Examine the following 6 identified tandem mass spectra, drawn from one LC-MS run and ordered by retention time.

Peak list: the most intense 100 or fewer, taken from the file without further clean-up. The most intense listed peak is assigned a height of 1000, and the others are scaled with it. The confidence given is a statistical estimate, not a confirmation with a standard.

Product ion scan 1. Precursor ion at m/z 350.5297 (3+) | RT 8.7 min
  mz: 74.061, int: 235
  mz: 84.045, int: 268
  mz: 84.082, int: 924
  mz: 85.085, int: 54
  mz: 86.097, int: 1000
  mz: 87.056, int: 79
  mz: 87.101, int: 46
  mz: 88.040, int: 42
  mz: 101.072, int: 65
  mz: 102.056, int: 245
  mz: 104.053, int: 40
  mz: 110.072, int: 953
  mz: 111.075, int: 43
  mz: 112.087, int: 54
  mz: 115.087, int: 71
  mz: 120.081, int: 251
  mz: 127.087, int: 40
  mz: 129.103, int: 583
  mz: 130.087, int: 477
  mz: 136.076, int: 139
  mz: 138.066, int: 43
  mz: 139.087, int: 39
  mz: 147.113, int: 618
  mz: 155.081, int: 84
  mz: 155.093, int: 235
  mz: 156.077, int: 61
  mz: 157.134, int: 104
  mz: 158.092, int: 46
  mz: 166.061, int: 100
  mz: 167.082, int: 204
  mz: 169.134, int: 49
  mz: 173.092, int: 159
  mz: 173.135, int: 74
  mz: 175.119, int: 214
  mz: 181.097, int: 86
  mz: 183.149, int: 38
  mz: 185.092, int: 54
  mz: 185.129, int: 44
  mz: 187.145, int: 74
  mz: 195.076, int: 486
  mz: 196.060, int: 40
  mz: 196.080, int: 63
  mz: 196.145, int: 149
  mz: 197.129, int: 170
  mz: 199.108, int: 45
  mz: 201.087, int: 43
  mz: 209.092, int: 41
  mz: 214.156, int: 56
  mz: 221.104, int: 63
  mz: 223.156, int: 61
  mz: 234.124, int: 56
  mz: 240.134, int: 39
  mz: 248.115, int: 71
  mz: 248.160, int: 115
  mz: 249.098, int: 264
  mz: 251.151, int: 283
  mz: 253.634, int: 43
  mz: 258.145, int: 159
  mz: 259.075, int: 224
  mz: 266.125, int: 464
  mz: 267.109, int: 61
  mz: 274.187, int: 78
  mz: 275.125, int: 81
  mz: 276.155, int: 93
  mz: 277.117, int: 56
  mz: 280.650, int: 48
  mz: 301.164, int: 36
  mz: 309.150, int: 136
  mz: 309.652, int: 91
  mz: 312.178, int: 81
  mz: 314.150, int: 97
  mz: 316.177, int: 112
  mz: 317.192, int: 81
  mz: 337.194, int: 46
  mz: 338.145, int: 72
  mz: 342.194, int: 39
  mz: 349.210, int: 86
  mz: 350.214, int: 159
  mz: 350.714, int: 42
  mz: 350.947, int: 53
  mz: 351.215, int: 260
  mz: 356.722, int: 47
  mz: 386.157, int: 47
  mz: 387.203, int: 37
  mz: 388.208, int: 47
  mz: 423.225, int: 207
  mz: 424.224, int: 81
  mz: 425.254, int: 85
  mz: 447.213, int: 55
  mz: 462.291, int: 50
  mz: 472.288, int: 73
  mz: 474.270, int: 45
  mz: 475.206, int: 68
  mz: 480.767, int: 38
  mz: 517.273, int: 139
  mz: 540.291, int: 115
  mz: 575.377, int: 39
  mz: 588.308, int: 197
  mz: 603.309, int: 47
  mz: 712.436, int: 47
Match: AEHHLLTTK
Posterior probability: 0.99
Precursor mass error: +0.7 ppm
Annotation:
74.061: y1++
84.045: immonium E-H2O
84.082: immonium K-NH3
85.085: immonium K-NH3 iso1
86.097: immonium L/I
87.101: immonium L/I iso1
102.056: immonium E
110.072: immonium H
111.075: immonium H iso1
129.103: y1-H2O
130.087: y1-NH3
147.113: y1
173.092: a2
201.087: b2
248.160: y2
338.145: b3
356.722: y6++
388.208: int HHL
425.254: y7++
447.213: a4
462.291: y4
475.206: b4
480.767: y8-H2O++
575.377: y5
712.436: y6

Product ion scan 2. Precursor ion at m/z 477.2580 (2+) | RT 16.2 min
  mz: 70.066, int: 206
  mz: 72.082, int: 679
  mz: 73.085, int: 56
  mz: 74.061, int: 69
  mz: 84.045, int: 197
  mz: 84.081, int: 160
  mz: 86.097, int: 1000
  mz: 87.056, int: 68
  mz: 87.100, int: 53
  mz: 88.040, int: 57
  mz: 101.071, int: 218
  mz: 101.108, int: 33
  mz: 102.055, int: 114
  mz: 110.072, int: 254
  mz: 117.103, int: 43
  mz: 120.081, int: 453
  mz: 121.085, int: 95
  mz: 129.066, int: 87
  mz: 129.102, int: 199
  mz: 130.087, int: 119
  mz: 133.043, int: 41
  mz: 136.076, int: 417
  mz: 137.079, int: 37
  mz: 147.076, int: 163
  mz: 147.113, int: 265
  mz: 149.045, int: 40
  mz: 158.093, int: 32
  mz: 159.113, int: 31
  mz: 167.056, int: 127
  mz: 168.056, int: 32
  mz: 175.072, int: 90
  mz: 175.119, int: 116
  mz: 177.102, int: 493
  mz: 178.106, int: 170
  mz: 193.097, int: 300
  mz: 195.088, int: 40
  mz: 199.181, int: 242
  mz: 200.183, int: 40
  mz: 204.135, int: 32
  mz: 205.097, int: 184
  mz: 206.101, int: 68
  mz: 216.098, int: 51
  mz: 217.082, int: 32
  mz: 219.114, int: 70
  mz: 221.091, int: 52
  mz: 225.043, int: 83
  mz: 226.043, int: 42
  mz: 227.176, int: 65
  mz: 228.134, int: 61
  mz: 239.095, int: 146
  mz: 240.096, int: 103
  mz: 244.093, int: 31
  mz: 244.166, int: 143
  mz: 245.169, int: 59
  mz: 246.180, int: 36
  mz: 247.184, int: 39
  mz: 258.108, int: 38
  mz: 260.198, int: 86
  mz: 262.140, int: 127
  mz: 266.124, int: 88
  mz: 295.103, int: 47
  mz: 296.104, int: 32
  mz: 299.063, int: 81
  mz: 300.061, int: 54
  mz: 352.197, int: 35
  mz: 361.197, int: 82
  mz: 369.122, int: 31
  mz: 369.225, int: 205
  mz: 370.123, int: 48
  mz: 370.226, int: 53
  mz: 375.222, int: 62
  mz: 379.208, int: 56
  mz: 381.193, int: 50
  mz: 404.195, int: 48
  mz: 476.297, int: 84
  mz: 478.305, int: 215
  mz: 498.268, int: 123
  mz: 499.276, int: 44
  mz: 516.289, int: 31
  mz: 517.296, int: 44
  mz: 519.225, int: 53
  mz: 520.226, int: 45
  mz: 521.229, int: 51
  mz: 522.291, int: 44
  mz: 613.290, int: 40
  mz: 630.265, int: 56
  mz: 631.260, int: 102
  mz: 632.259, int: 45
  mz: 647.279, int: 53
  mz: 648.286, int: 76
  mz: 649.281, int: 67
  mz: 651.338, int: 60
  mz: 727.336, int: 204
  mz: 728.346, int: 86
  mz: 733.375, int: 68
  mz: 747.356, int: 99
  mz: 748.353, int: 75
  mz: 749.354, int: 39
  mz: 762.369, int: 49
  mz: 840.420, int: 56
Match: ILNDEPPR
Posterior probability: 0.99
Precursor mass error: +3.8 ppm
Annotation:
70.066: immonium P
84.045: immonium E-H2O
86.097: immonium L/I
87.056: immonium N
87.100: immonium L/I iso1
88.040: immonium D
102.055: immonium E
158.093: y1-NH3
175.119: y1
199.181: a2
200.183: a2 iso1
227.176: b2
352.197: y3-NH3
369.225: y3
370.226: y3 iso1
498.268: y4
499.276: y4 iso1
613.290: y5
727.336: y6
762.369: b7-NH3
840.420: y7

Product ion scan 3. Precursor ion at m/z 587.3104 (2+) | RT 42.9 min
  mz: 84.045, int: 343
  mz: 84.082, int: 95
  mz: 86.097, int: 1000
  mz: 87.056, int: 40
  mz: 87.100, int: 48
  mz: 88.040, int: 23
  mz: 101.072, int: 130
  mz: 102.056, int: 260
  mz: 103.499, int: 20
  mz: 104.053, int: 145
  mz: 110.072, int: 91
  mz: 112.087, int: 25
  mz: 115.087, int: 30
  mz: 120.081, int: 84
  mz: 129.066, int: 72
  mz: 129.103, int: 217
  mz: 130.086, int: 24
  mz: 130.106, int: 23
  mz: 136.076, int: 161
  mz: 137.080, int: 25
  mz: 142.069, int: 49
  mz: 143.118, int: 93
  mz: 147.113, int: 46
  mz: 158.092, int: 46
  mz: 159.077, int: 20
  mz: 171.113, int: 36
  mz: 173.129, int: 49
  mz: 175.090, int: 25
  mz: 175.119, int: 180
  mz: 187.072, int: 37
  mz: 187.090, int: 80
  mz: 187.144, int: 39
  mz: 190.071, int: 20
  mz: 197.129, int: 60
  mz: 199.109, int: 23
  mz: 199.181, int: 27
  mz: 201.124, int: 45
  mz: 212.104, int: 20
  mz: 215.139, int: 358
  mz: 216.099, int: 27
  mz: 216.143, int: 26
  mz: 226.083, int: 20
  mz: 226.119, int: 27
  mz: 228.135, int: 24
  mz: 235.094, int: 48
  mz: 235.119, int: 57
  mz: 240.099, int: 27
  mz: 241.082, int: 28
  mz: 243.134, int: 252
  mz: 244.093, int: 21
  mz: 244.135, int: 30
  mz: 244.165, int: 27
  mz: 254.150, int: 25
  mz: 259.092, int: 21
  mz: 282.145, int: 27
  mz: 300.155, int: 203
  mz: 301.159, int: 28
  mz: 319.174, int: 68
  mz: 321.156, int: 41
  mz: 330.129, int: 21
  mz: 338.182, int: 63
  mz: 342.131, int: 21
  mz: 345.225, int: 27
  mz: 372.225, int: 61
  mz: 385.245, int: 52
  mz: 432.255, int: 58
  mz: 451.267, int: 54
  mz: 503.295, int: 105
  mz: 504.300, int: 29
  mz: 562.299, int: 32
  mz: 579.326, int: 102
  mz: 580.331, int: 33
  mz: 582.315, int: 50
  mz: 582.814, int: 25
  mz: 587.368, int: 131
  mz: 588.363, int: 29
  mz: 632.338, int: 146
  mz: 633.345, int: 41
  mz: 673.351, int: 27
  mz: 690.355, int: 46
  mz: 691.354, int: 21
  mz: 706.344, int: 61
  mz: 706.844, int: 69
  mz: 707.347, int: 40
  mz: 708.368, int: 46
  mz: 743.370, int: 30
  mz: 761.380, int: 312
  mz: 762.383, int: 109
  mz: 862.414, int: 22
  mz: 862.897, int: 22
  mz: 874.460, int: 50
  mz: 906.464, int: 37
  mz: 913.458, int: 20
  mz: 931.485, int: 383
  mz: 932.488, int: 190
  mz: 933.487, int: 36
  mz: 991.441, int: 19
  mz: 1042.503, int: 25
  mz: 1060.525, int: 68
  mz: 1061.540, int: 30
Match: LEGIEEALGSR
Posterior probability: 0.99
Precursor mass error: +2.2 ppm
Annotation:
84.045: immonium E-H2O
86.097: immonium L/I
87.100: immonium L/I iso1
102.056: immonium E
112.087: immonium R-NH3
143.118: int GI-CO
158.092: y1-NH3
159.077: int EG-CO
171.113: int GI
175.119: y1
187.072: int EG
215.139: a2
216.143: a2 iso1
241.082: int EE-H2O
243.134: b2
244.135: b2 iso1
259.092: int EE
282.145: b3-H2O
300.155: b3
301.159: b3 iso1
319.174: y3
330.129: int EEA
432.255: y4
503.295: y5
504.300: y5 iso1
632.338: y6
633.345: y6 iso1
743.370: y7-H2O
761.380: y7
762.383: y7 iso1
874.460: y8
931.485: y9
932.488: y9 iso1
933.487: y9 iso2
1060.525: y10

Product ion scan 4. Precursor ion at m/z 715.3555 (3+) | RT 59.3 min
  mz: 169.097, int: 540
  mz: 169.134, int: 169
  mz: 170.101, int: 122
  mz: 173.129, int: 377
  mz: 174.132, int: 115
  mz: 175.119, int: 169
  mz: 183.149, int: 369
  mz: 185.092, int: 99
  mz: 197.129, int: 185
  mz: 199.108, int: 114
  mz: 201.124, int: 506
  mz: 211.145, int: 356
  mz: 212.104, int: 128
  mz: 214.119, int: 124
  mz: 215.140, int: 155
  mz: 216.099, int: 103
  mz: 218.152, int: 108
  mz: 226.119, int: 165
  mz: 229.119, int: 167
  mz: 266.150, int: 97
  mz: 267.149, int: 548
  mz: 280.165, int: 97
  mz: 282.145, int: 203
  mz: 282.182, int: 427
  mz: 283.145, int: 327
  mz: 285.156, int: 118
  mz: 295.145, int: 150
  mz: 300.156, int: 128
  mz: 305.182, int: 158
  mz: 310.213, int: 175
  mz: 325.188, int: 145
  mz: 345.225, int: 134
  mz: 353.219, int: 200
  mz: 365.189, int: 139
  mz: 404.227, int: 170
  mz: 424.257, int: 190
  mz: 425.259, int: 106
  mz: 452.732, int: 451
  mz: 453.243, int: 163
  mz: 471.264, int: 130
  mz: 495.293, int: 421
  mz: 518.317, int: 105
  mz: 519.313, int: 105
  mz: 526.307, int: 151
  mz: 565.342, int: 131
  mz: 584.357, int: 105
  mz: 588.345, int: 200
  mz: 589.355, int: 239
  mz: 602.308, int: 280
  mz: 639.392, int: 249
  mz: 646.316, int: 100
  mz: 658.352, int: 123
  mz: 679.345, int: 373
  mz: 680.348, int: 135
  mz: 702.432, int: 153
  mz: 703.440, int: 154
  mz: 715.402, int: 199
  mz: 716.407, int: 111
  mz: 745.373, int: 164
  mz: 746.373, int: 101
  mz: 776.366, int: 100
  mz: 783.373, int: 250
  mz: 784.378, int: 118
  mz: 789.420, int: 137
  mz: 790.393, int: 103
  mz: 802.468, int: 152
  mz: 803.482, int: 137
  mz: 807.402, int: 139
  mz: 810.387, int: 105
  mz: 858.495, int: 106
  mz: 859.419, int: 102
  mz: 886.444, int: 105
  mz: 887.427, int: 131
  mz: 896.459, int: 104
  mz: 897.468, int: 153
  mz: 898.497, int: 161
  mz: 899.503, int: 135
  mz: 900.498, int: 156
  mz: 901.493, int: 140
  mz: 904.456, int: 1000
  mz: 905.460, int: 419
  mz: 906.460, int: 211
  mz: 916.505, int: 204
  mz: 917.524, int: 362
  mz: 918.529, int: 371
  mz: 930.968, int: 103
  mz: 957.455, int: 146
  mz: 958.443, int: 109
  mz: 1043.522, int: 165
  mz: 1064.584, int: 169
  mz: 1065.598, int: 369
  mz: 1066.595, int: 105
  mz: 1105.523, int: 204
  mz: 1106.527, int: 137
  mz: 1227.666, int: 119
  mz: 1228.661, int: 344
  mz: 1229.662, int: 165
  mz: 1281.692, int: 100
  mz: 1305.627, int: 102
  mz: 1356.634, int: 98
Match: FFPLAAAAYSSNPQTC(+57.02)LSAK
Posterior probability: 0.90
Precursor mass error: +1.8 ppm
Annotation:
201.124: y2-NH3
214.119: int AAA
218.152: y2
267.149: a2
282.182: int PLA
285.156: int AAAA
295.145: b2
305.182: y3
353.219: int PLAA
424.257: int PLAAA
425.259: int PLAAA iso1
452.732: y8++
495.293: int PLAAAA
679.345: y6
680.348: y6 iso1
776.366: y15-NH3++
789.420: b8
807.402: y7
886.444: y8-H2O
887.427: y8-NH3
904.456: y8
905.460: y8 iso1
906.460: y8 iso2
1105.523: y10
1106.527: y10 iso1

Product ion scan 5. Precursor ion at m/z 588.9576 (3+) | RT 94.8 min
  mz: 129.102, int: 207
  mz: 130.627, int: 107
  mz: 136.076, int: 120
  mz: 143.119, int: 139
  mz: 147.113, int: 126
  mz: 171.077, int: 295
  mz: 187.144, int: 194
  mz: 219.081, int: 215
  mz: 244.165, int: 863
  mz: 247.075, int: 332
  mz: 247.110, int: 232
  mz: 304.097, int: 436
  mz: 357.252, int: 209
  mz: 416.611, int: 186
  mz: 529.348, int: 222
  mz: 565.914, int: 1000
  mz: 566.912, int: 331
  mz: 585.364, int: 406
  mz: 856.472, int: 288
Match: DMGLMDVFGDVIDIPK
Posterior probability: 0.90
Precursor mass error: +2.0 ppm
Annotation:
129.102: y1-H2O
147.113: y1
219.081: a2
244.165: y2
247.075: b2
304.097: b3
357.252: y3
585.364: y5
856.472: y8

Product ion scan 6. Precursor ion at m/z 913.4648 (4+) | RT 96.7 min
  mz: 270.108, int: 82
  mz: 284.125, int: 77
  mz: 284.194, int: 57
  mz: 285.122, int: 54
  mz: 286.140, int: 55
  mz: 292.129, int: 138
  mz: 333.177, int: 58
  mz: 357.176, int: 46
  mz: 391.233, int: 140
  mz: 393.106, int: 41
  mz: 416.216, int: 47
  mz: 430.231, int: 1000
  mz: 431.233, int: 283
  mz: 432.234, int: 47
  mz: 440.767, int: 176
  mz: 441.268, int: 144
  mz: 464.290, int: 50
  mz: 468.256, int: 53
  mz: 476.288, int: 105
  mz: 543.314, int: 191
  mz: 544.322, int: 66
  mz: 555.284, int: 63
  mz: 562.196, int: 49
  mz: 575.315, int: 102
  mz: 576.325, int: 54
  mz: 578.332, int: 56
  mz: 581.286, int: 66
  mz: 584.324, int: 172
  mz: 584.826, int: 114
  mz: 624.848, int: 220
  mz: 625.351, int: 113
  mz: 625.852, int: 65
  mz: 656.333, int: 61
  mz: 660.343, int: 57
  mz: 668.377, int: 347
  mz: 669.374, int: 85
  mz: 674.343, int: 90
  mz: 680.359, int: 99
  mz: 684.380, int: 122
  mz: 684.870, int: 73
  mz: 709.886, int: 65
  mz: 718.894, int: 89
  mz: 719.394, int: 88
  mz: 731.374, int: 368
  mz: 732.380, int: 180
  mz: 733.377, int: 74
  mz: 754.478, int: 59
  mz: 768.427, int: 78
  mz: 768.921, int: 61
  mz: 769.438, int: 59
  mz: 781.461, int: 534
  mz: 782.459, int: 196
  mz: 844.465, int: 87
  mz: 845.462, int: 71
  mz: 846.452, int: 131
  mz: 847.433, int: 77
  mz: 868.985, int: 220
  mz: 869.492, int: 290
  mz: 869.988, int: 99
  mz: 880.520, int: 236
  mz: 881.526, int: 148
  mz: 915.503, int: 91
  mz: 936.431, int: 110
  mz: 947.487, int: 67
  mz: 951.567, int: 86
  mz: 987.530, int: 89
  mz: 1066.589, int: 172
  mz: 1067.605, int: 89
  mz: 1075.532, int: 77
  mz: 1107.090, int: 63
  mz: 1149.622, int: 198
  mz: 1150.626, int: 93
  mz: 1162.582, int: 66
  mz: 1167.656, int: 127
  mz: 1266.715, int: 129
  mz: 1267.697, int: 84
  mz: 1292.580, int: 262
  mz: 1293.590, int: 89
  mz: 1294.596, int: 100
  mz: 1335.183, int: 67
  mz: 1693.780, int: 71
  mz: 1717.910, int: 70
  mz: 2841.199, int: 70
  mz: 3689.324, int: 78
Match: RVPDSLIVADTVTSVYQISQSVGC(+57.02)C(+57.02)AIGMIPDAK
Posterior probability: 0.99
Precursor mass error: +4.0 ppm
Annotation:
284.125: int PDA
286.140: int VAD
292.129: int YQ
333.177: y3
391.233: b7++
416.216: int ISQS
430.231: y4
431.233: y4 iso1
432.234: y4 iso2
440.767: b8++
441.268: b8++ iso1
468.256: b4
476.288: b9++
543.314: y5
544.322: y5 iso1
555.284: b5
575.315: b11-H2O++
584.324: b11++
584.826: b11++ iso1
624.848: b12-H2O++
625.351: b12-H2O++ iso1
625.852: b12-H2O++ iso2
656.333: y6-H2O
668.377: b6
674.343: y6
684.380: b13++
718.894: b14-H2O++
719.394: b14-H2O++ iso1
731.374: y7
732.380: y7 iso1
733.377: y7 iso2
768.427: b15-H2O++
781.461: b7
782.459: b7 iso1
844.465: y8
845.462: y8 iso1
880.520: b8
881.526: b8 iso1
915.503: y9
951.567: b9
1066.589: b10
1075.532: y10
1149.622: b11-H2O
1150.626: b11-H2O iso1
1167.656: b11
1266.715: b12
1292.580: y12
1293.590: y12 iso1
1294.596: y12 iso2
1693.780: y16

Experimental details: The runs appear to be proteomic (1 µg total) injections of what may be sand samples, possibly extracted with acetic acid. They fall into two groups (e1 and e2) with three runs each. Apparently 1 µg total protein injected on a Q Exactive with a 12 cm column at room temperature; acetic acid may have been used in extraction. The protease used was trypsin. Fragmentation method: HCD.